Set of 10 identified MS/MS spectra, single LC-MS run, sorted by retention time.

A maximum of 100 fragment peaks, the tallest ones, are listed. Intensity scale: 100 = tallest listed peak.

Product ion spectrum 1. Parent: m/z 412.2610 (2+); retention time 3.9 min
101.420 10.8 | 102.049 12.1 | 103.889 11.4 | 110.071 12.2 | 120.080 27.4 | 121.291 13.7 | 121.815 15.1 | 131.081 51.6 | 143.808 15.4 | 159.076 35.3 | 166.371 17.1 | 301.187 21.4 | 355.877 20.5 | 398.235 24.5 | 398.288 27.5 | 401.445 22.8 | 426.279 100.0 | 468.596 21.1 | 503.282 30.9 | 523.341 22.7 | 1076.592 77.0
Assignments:
426.279 → b4
398.288 → a4
398.235 → y4
523.341 → b5
301.187 → y3
Leading candidate: RVGLPPGK
P(correct): 85%
Precursor mass error: -0.2 ppm

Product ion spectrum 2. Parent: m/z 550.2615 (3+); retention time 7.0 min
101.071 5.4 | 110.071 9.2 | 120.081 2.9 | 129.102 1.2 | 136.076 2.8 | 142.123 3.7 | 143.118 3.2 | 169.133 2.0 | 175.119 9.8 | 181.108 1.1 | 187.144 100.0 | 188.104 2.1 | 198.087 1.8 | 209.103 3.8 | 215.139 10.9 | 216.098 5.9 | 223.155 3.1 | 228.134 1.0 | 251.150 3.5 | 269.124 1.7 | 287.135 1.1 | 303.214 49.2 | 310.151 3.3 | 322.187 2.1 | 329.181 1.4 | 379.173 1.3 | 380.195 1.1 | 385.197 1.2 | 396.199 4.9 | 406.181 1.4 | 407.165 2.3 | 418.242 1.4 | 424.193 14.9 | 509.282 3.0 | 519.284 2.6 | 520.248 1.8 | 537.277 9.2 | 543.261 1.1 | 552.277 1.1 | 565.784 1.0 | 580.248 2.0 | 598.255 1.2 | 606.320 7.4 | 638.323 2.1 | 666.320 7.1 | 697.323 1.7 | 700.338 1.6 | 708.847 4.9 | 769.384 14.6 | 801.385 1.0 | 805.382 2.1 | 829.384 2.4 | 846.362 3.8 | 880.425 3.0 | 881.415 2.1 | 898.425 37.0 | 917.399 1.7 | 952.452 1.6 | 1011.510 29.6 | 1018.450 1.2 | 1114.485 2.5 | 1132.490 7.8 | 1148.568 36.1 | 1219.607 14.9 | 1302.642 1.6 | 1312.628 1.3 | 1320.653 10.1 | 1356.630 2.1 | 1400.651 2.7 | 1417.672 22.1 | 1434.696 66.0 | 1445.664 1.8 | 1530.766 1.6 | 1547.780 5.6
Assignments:
424.193 → b4
110.071 → imm. H
101.071 → imm. Q
396.199 → a4
120.081 → imm. F
407.165 → b4-17
805.382 → y6
580.248 → b6-18
697.323 → b7
952.452 → y7
700.338 → y5-18
406.181 → b4-18
1312.628 → y11
129.102 → y1-18
598.255 → b6
Leading candidate: HQASSSVFSWQQEK
P(correct): 90%
Precursor mass error: -0.9 ppm

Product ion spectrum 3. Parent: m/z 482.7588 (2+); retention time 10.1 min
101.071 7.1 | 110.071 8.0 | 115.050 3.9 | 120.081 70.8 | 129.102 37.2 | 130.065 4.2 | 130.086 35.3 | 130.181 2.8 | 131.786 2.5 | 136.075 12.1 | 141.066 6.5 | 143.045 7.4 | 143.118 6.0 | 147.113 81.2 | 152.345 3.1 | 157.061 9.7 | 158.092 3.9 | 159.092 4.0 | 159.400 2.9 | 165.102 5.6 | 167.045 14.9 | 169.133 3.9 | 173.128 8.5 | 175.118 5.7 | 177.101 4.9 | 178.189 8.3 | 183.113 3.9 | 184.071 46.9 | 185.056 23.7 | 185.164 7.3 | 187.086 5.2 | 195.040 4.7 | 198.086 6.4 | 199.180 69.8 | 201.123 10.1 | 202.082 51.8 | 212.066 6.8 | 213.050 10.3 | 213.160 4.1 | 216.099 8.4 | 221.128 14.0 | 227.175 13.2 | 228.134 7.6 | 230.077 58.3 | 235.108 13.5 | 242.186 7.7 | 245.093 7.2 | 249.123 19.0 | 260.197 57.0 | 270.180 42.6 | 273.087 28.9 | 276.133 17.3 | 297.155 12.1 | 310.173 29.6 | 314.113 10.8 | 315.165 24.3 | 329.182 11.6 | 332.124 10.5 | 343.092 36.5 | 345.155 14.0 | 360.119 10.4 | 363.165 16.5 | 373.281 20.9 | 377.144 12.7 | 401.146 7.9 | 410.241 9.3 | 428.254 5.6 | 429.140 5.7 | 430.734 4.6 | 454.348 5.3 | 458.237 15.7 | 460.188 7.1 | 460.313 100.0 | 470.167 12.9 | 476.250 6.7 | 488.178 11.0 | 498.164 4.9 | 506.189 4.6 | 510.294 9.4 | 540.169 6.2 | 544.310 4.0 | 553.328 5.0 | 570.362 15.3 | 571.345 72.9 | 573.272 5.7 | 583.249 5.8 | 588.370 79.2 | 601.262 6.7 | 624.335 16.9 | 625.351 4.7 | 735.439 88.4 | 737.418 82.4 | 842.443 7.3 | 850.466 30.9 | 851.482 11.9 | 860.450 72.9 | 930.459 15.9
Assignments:
460.313 → y4
735.439 → y6
147.113 → y1
588.370 → y5
571.345 → y5-17
120.081 → imm. F
199.180 → int LL-28
230.077 → b2
260.197 → y2
202.082 → a2
129.102 → y1-18
130.086 → y1-17
850.466 → y7
373.281 → y3
276.133 → int FQ
363.165 → int FQS
570.362 → y5-18
345.155 → int FQS-18
227.175 → int LL
377.144 → b3
329.182 → int QSL
488.178 → b4-17
360.119 → b3-17
213.050 → b2-17
201.123 → int SL
173.128 → int SL-28
216.099 → int QS
242.186 → y2-18
101.071 → imm. Q
212.066 → b2-18
476.250 → int FQSL
198.086 → int QS-18
183.113 → int SL-18
Leading candidate: NDFQSLLK
P(correct): 99%
Precursor mass error: +0.5 ppm

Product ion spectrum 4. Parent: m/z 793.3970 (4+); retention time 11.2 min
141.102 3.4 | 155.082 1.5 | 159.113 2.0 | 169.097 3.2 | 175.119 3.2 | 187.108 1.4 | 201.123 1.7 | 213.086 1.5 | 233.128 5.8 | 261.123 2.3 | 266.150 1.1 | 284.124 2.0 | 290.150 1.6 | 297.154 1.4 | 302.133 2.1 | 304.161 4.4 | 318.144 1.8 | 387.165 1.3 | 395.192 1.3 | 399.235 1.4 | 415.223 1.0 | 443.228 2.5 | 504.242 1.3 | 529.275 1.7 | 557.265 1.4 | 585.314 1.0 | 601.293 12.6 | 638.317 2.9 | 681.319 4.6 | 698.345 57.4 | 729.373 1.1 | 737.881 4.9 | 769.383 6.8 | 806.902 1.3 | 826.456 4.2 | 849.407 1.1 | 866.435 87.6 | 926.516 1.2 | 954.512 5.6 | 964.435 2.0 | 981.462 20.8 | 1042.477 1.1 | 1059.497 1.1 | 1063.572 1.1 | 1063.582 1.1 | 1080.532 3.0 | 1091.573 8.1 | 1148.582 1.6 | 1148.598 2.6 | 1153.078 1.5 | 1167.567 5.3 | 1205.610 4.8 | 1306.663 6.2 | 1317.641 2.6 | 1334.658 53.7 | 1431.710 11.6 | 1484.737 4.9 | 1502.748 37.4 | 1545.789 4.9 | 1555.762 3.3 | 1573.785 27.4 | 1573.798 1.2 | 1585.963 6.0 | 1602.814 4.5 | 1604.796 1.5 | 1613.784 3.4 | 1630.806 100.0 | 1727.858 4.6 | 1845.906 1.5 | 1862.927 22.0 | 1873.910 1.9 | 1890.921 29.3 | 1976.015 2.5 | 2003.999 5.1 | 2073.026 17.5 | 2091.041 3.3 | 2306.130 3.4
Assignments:
1630.806 → b15
866.435 → y8
698.345 → y6
1334.658 → b11
1502.748 → b13
1890.921 → b17
1573.785 → b14
1862.927 → a17
981.462 → y9
2073.026 → b19-18
601.293 → y5
1431.710 → b12
1091.573 → b8
769.383 → y7
1306.663 → a11
233.128 → int PY-28
954.512 → b7
1167.567 → y11
2003.999 → b18
1545.789 → a14
1484.737 → b13-18
1205.610 → b10
1727.858 → b16
681.319 → y6-17
1602.814 → a15
304.161 → y2
826.456 → b6
1613.784 → b15-17
141.102 → int PA-28
1555.762 → b14-18
2091.041 → b19
169.097 → int PA
175.119 → y1
1080.532 → y10
1317.641 → b11-17
1148.598 → b9
1976.015 → a18
261.123 → int PY
302.133 → int SVD
159.113 → int SV-28
964.435 → y9-17
284.124 → int GEP
1873.910 → b17-17
318.144 → int GPY
201.123 → int LS
155.082 → int GP
213.086 → int DP
1153.078 → b21^2+
297.154 → int PAAG
187.108 → int SV
399.235 → b3
504.242 → y4
395.192 → int PPAE
806.902 → b15-18^2+
926.516 → a7
266.150 → int PAP
849.407 → y8-17
1063.582 → a8
585.314 → b4
Leading candidate: RLEWLQQHGGEPAAGPYLSVDPAPPAEER
P(correct): 99%
Precursor mass error: +0.2 ppm

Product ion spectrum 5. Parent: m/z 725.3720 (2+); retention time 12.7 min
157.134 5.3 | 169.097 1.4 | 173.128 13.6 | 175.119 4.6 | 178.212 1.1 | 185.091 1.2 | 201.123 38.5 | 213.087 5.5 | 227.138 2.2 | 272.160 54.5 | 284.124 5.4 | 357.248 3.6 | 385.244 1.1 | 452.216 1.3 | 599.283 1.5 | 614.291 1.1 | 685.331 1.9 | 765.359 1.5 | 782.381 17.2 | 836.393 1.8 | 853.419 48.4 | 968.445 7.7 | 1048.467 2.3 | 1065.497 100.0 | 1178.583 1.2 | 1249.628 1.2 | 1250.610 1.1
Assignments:
1065.497 → y9
272.160 → b3
853.419 → y7
201.123 → b2
782.381 → y6
173.128 → a2
968.445 → y8
213.087 → int PD
284.124 → int PDA
175.119 → y1
357.248 → a4
1048.467 → y9-17
685.331 → y5
836.393 → y7-17
599.283 → int PDAPAF
765.359 → y6-17
169.097 → int AP
452.216 → int PDAPA
185.091 → int PD-28
1178.583 → y10
1249.628 → y11
385.244 → b4
614.291 → y4
Leading candidate: SLAIPDAPAFYER
P(correct): 99%
Precursor mass error: -0.4 ppm

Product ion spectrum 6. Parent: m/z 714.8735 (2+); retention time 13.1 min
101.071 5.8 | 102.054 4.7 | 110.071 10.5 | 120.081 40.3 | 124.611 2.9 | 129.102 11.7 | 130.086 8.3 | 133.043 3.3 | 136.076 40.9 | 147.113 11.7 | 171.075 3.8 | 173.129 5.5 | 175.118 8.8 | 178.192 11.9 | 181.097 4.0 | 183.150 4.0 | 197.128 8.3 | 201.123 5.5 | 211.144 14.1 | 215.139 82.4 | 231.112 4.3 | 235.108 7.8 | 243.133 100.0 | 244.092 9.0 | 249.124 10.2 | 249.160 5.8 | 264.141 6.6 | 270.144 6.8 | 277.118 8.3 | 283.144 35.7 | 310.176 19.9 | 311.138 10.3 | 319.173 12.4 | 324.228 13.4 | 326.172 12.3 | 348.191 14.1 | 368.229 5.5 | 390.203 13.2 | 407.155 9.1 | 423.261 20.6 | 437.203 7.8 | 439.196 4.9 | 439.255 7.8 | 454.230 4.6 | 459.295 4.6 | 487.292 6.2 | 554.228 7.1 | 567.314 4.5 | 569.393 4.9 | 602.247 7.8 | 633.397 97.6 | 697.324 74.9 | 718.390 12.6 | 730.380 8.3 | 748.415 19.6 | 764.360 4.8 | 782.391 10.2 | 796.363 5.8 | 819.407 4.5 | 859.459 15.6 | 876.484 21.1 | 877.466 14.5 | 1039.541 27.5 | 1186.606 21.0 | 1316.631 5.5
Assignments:
243.133 → b2
633.397 → y5
215.139 → a2
136.076 → imm. Y
120.081 → imm. F
283.144 → int FY-28
1039.541 → y8
876.484 → y7
1186.606 → y9
423.261 → y3
310.176 → y2
748.415 → y6
859.459 → y7-17
211.144 → int PL
324.228 → int PLL
390.203 → b3
326.172 → int DPL
129.102 → y1-18
147.113 → y1
311.138 → int FY
249.124 → int EF-28
407.155 → int YQD
244.092 → int QD
130.086 → y1-17
277.118 → int EF
439.255 → int DPLL
554.228 → int FYQD
487.292 → int PLLY
101.071 → imm. Q
439.196 → int FYQ
102.054 → imm. E
454.230 → int QDPL
183.150 → int PL-28
Leading candidate: IEFYQDPLLYK
P(correct): 99%
Precursor mass error: -0.9 ppm

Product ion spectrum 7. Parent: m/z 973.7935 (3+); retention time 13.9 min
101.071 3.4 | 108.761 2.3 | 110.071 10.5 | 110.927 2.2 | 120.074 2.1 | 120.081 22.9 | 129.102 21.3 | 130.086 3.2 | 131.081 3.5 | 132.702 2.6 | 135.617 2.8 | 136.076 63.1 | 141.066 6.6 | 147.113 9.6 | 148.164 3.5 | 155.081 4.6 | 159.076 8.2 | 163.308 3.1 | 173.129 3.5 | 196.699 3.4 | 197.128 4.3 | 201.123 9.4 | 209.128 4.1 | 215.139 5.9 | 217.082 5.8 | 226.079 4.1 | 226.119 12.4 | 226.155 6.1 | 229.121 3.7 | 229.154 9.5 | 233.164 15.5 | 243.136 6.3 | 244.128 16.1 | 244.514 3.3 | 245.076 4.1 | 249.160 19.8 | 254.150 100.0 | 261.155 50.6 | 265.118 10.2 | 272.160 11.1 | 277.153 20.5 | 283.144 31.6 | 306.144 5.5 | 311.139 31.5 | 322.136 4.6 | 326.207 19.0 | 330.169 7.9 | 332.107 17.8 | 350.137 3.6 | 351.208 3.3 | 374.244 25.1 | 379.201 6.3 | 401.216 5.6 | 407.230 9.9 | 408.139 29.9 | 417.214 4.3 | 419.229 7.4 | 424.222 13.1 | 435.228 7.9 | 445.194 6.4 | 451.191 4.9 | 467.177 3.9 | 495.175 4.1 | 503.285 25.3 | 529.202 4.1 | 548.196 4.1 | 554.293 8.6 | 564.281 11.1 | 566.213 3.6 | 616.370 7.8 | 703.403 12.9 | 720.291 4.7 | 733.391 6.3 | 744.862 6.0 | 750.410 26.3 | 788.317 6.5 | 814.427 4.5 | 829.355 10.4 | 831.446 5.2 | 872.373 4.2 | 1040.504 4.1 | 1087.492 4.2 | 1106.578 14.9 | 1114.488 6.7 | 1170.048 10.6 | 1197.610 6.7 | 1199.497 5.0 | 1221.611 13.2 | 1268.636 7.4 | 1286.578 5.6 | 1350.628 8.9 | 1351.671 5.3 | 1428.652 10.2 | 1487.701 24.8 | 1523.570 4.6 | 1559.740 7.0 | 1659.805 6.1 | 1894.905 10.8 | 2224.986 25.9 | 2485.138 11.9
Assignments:
254.150 → b3-18
136.076 → imm. Y
261.155 → y2
283.144 → int YF-28
311.139 → int YF
408.139 → int EDY
2224.986 → y19
503.285 → y4
374.244 → y3
1487.701 → y12
120.081 → imm. F
129.102 → y1-18
277.153 → int LY
249.160 → int LY-28
332.107 → int SED
244.128 → y2-17
1106.578 → y9
1221.611 → y10
424.222 → int LYF
703.403 → y6
2485.138 → y21
564.281 → b5-18
272.160 → b3
110.071 → imm. H
407.230 → y7-18^2+
147.113 → y1
201.123 → int IS
1350.628 → y11
159.076 → b2
435.228 → b4
616.370 → y5
141.066 → b2-18
445.194 → int ISED
243.136 → y4-18^2+
1659.805 → y14
215.139 → int TL
217.082 → int SE
831.446 → y7
814.427 → y7-17
417.214 → b4-18
197.128 → int TL-18
529.202 → int HEDF
245.076 → int ED
495.175 → int SEDY
350.137 → int DYA
173.129 → int IS-28
131.081 → y2^2+
101.071 → imm. Q
130.086 → y1-17
Leading candidate: GTLYFISEDYATAHEDFQQSLELNK
P(correct): 99%
Precursor mass error: -0.8 ppm

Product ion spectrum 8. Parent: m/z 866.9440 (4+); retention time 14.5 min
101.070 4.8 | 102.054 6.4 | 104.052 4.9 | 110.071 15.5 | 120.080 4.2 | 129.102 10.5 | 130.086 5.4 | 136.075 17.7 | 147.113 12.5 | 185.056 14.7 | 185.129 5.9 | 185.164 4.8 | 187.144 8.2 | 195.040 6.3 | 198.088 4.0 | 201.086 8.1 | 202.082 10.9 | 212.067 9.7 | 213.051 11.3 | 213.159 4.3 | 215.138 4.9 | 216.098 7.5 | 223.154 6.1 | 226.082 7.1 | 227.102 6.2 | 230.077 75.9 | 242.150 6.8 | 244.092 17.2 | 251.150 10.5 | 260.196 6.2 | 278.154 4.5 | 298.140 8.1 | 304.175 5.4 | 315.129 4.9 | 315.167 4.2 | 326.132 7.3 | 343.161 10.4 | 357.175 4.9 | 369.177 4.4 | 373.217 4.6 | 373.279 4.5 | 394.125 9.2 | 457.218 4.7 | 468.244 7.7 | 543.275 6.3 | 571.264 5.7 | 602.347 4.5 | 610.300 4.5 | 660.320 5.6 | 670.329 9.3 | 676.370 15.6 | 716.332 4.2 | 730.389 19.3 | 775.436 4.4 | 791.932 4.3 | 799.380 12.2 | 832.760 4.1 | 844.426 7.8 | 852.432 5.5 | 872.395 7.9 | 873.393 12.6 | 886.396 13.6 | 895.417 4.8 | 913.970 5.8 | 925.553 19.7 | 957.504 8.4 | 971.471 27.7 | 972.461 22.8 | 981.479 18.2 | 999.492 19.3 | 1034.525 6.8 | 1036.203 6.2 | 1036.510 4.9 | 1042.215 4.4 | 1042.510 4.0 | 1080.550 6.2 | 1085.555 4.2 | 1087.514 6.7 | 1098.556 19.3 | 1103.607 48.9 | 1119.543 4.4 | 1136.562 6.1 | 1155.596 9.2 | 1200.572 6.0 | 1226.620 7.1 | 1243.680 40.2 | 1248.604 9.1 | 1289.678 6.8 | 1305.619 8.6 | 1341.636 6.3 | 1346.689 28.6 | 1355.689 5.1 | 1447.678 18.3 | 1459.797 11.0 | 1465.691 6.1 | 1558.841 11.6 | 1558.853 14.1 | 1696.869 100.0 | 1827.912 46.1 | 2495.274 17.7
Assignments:
230.077 → b2
1103.607 → y9
1346.689 → y12
730.389 → y13^2+
2495.274 → y22
244.092 → int GGE
110.071 → imm. H
1558.853 → y14
147.113 → y1
213.051 → b2-17
1459.797 → y13
202.082 → a2
129.102 → y1-18
343.161 → b3
212.067 → b2-18
187.144 → y3^2+
326.132 → b3-17
226.082 → int GGE-18
1289.678 → y11
102.054 → imm. E
260.196 → y2
130.086 → y1-17
315.129 → int QDA
357.175 → int IQD
101.070 → imm. Q
895.417 → b16-18^2+
602.347 → y5
373.279 → y3
120.080 → imm. F
315.167 → a3
Leading candidate: DNIQDAVTIHEEIQNSVVLGGEPFKENDLLK
P(correct): 90%
Precursor mass error: -0.1 ppm

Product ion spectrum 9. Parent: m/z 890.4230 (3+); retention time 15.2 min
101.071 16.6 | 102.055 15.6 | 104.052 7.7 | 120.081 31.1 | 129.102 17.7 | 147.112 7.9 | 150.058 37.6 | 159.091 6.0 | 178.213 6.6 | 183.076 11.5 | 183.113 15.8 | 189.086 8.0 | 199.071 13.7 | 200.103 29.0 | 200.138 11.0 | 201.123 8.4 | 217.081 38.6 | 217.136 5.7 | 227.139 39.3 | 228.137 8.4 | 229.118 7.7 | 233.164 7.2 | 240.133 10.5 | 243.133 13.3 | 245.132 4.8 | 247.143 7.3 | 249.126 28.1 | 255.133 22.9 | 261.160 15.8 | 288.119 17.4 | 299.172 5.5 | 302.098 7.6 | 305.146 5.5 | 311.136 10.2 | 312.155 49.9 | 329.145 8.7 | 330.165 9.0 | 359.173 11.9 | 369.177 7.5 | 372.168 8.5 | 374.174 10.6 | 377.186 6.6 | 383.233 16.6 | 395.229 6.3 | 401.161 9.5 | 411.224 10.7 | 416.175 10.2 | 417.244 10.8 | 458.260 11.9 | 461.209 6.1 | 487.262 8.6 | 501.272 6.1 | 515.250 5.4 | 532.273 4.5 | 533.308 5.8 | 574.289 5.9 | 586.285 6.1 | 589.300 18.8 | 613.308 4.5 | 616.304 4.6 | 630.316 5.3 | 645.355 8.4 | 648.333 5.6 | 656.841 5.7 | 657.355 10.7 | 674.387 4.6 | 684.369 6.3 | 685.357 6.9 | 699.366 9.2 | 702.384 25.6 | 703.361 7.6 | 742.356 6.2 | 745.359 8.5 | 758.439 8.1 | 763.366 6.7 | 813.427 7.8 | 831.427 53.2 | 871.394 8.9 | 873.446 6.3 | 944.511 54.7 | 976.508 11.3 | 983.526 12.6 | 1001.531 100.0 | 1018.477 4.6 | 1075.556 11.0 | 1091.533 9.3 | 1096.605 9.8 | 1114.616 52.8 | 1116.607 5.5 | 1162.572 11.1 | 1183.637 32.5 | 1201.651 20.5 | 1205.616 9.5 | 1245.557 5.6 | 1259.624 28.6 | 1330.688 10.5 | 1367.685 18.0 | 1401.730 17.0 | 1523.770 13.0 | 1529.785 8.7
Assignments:
120.081 → imm. F
1259.624 → y11
101.071 → imm. Q
102.055 → imm. E
243.133 → b4^2+
976.508 → y8
1162.572 → y10
417.244 → y3
1091.533 → y9
871.394 → b7
372.168 → b3
745.359 → y13-18^2+
645.355 → y5
758.439 → y6
104.052 → imm. M
742.356 → b6
1245.557 → b11-18
515.250 → y4-17
630.316 → y11^2+
532.273 → y4
613.308 → b5
Leading candidate: AYHLQEEFGSTFPADSMLLDLER
P(correct): 90%
Precursor mass error: -0.3 ppm

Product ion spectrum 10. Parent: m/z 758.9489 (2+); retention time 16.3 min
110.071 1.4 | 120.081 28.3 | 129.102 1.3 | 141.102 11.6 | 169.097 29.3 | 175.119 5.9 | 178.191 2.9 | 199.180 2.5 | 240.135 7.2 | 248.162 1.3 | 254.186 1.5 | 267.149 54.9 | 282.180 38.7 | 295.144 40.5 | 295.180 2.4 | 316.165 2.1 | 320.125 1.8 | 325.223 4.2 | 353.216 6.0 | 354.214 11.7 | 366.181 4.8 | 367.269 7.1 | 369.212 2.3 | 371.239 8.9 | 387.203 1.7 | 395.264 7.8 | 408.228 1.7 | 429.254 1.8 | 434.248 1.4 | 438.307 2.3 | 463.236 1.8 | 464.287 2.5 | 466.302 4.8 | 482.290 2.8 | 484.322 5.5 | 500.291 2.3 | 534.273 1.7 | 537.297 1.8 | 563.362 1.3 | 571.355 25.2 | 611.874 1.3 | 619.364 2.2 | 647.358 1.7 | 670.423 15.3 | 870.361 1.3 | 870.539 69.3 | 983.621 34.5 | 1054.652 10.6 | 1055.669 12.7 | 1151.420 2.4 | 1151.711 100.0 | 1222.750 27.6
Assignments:
1151.711 → y11
870.539 → y8
267.149 → a2
295.144 → b2
282.180 → int PAL
983.621 → y9
169.097 → int AP
120.081 → imm. F
1222.750 → y12
571.355 → y5
670.423 → y6
354.214 → y3-17
141.102 → int AP-28
1054.652 → y10
371.239 → y3
395.264 → int PALI
240.135 → int APA
353.216 → int APAL
175.119 → y1
484.322 → y4
366.181 → b3
316.165 → int FAP
463.236 → b4
647.358 → b6
534.273 → b5
387.203 → int FAPA
611.874 → y12^2+
Leading candidate: FFAPALISVSLPVR
P(correct): 99%
Precursor mass error: +1.3 ppm

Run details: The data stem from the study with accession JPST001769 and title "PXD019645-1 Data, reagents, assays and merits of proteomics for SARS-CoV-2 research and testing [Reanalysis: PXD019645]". Protease used: trypsin. Spectra were acquired on Orbitrap Fusion Lumos.